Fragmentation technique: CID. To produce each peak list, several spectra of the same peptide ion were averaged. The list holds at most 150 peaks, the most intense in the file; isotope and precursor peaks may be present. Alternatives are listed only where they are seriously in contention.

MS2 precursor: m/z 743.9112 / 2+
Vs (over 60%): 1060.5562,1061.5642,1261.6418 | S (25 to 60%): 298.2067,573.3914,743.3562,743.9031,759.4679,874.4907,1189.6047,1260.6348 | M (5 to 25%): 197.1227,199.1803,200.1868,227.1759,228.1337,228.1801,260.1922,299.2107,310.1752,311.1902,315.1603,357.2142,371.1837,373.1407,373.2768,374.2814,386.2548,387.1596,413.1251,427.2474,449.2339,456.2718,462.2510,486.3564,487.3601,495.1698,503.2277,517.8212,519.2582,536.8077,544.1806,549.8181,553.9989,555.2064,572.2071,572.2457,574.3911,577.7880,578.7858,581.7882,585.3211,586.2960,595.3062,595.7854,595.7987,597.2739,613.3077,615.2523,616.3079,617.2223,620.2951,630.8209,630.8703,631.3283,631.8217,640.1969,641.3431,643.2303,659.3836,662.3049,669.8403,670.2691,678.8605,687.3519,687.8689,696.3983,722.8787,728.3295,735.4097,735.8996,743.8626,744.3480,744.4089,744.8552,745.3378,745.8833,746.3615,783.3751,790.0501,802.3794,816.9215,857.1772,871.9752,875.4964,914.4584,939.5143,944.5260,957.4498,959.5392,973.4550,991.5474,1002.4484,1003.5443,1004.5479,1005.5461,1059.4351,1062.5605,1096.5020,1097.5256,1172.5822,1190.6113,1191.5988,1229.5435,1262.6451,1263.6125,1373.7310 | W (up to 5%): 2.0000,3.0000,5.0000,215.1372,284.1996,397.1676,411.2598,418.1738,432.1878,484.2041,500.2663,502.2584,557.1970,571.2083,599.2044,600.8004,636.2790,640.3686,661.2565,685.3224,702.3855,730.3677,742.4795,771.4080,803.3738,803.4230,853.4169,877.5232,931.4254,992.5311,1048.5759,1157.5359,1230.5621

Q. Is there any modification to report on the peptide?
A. Nope.

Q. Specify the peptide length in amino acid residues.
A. Residues: 13.

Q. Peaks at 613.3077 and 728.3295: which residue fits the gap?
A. Difference 115.0218, in line with aspartate (D) (residue mass 115.0269).

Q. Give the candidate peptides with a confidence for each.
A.
1) LLAEGEDWSLLLK, probability 99%

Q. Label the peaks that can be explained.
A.
260.1922: y2
373.2768: y3
486.3564: y4
573.3914: y5
759.4679: y6
874.4907: y7
1003.5443: y8
502.2584: y8^2
1060.5562: y9
1189.6047: y10
595.3062: y10^2
1260.6348: y11
630.8209: y11^2
1373.7310: y12
687.3519: y12^2
227.1759: b2
298.2067: b3
427.2474: b4
613.3077: b6
728.3295: b7
1172.5822: y10-NH3
586.2960: y10-H2O^2
678.8605: y12-NH3^2
1096.5020: b10-H2O
199.1803: a2
585.3211: a6
735.4097: p-NH3^2
743.9031: p^2
371.1837: int. LAEG
299.2107: b3 isotope
574.3911: y5 isotope
595.7987: y10^2 isotope
631.3283: y11^2 isotope
631.8217: y11^2 2nd isotope
735.8996: p-NH3^2 isotope
744.4089: p^2 isotope
875.4964: y7 isotope
1004.5479: y8 isotope
1005.5461: y8 2nd isotope
1190.6113: y10 isotope
1191.5988: y10 2nd isotope
1261.6418: y11 isotope
1262.6451: y11 2nd isotope